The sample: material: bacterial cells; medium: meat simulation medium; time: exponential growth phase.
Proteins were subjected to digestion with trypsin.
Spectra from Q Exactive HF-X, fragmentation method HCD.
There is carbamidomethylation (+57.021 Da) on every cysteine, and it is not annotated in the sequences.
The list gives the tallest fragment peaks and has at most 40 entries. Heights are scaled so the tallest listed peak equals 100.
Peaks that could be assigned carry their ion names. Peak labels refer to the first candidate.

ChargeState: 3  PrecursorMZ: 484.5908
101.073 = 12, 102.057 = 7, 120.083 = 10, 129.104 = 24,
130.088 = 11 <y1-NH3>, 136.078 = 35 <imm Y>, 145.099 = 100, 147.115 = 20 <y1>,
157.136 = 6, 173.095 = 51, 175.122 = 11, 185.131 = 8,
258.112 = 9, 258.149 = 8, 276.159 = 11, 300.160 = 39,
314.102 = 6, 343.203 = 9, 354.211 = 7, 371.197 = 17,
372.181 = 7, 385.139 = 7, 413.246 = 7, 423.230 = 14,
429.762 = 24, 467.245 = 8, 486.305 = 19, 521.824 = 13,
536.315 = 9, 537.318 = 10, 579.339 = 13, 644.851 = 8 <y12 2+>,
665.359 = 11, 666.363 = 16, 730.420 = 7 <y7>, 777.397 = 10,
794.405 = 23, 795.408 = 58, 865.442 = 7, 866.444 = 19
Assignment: YDTDKVENLGGLK (0.90)
Calculated monoisotopic mass: 1450.7304 Da
Precursor mass error: +13.9 ppm
Bonds covered: 3 of 12
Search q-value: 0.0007
Stretches of unproven order: D2-V6, E7-L12